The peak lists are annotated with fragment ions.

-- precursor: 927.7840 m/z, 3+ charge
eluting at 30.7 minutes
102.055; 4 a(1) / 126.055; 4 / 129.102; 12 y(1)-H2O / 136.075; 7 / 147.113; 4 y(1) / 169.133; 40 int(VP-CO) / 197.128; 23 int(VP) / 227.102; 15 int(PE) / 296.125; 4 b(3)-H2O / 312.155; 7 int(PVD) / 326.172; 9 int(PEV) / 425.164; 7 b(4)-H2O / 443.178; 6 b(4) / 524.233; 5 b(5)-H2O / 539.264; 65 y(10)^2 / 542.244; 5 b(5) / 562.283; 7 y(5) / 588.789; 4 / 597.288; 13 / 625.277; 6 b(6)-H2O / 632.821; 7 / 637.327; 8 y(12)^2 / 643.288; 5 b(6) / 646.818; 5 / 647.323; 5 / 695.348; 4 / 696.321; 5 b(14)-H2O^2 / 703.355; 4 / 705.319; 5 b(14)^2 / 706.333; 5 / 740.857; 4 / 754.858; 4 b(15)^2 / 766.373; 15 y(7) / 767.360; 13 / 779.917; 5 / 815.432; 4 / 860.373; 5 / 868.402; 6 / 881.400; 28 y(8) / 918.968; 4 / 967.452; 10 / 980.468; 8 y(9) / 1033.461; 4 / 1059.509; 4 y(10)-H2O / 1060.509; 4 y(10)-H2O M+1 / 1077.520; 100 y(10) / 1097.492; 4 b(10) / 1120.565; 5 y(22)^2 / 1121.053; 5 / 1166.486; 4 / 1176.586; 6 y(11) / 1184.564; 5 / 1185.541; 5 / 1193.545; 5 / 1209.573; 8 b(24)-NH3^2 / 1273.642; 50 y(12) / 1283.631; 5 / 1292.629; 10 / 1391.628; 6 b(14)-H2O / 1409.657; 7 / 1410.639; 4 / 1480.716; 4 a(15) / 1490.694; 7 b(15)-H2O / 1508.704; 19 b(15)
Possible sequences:
1. ESPEVTVSMHSPAGVPVPVDGFSQEAK - 99%
Modifications: none; Elemental formula: C121H189N31O42S; Calculated monoisotopic mass: 2780.3327 Da; Mass error: -0.9 ppm; Matched intensity: 76%; Bond coverage: 13 of 26; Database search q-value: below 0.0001; From protein: Aconitate hydratase (Amuc_0904, B2UQK1); Protein positions: 405-431; Species: Akkermansia muciniphila; Observed mass: 2780.330 Da; Order not shown by the fragments: E1-E4, V7-H10, S11-G14, G21-F22, S23-A26

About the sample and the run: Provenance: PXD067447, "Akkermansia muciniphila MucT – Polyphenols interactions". Species of origin: Akkermansia muciniphila ATCC BAA-835. Peptides were generated by digestion with trypsin. Instrument used: Orbitrap Exploris 480. Fragmentation used: HCD.